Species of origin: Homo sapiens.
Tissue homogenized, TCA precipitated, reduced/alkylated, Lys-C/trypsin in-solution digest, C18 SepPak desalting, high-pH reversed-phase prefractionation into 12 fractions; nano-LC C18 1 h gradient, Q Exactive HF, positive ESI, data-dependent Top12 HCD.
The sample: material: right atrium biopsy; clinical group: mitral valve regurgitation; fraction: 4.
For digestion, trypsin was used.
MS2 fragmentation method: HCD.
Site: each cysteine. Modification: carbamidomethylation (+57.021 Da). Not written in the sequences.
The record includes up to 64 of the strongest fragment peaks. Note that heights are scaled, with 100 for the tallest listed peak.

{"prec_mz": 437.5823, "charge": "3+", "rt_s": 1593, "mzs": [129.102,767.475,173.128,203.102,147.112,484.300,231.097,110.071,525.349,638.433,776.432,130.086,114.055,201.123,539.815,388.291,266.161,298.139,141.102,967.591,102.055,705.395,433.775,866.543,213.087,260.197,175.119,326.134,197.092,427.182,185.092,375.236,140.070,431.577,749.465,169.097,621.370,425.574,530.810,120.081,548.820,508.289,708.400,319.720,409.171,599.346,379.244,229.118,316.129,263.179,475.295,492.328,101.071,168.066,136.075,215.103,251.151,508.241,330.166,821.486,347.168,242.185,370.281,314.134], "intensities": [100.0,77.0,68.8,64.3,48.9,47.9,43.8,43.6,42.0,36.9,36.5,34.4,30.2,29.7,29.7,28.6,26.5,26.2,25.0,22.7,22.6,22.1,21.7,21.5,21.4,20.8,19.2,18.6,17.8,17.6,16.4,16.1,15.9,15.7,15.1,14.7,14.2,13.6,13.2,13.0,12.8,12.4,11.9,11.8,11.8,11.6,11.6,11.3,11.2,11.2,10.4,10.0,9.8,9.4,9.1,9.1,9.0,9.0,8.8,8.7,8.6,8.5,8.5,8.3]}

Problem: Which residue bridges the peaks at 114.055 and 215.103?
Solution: A gap of 101.048 fits threonine (T), residue mass 101.048.

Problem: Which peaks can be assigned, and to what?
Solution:
- 147.112: y1 +K
- 260.197: y2 +L
- 388.291: y3 +K
- 525.349: y4 +H
- 263.179: y4 2+
- 638.433: y5 +L
- 319.720: y5 2+
- 767.475: y6 +E
- 866.543: y7 +V
- 433.775: y7 2+
- 967.591: y8 +T
- 484.300: y8 2+
- 548.820: y9 2+ +E
- 599.346: y10 2+ +T
- 114.055: b1 +(ac)-A
- 215.103: b2 +T
- 129.102: y1-H2O
- 130.086: y1-NH3
- 242.185: y2-H2O
- 370.281: y3-H2O
- 749.465: y6-H2O
- 375.236: y6-H2O 2+
- 475.295: y8-H2O 2+
- 539.815: y9-H2O 2+
- 197.092: b2-H2O
- 326.134: b3-H2O
- 427.182: b4-H2O
- 431.577: p-H2O 3+
- 173.128: TV-CO internal
- 201.123: TV internal
- 203.102: TE-CO internal
- 213.087: TE-H2O internal
- 229.118: VE internal
- 231.097: TE internal
- 251.151: LH internal
- 266.161: HK internal
- 330.166: ETV internal
- 379.244: LHK internal
- 492.328: LHKL internal
- 508.289: ELHK internal
- 102.055: E immonium
- 110.071: H immonium

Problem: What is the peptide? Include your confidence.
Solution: (ac)-ATETVELHKLK
How sure: 99%
Lower-ranked matches: none close

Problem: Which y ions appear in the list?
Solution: y1, y2, y3, y4, y5, y6, y7, y8, y9 and y10.

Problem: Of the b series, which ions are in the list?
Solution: b1 and b2.

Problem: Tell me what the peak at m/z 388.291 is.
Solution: At m/z 388.291: y3, corresponding to the last 3 residues (KLK), charge 1+.